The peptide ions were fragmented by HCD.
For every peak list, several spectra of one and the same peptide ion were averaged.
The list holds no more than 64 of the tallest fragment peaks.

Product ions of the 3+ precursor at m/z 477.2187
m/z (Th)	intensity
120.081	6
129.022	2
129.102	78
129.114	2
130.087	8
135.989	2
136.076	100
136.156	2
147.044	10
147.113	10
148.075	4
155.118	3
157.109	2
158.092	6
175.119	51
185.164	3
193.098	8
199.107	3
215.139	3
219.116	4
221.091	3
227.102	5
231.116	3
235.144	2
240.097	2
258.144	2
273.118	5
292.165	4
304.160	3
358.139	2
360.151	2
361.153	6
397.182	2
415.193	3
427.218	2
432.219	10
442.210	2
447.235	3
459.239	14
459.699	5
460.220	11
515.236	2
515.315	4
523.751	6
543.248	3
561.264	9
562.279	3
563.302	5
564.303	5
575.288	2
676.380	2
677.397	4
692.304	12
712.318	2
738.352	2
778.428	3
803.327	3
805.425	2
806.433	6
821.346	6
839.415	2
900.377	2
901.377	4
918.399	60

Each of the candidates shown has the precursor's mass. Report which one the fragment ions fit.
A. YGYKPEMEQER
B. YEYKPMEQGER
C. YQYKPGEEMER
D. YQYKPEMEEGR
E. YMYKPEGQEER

YGYKPEMEQER, choice A.

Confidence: firm
Peak identities: 175.119 [y1] | 304.160 [y2] | 432.219 [y3] | 561.264 [y4] | 692.304 [y5] | 821.346 [y6] | 918.399 [y7] | 459.699 [y7++] | 523.751 [y8++] | 221.091 [b2] | 738.352 [b6] | 157.109 [y1-H2O] | 158.092 [y1-NH3] | 415.193 [y3-NH3] | 543.248 [y4-H2O] | 901.377 [y7-NH3] | 515.236 [y8-NH3++] | 193.098 [a2] | 199.107 [PE-CO internal] | 227.102 [PE internal] | 292.165 [YK internal] | 358.139 [PEM internal] | 129.114 [imm(R)] | 136.076 [imm(Y)]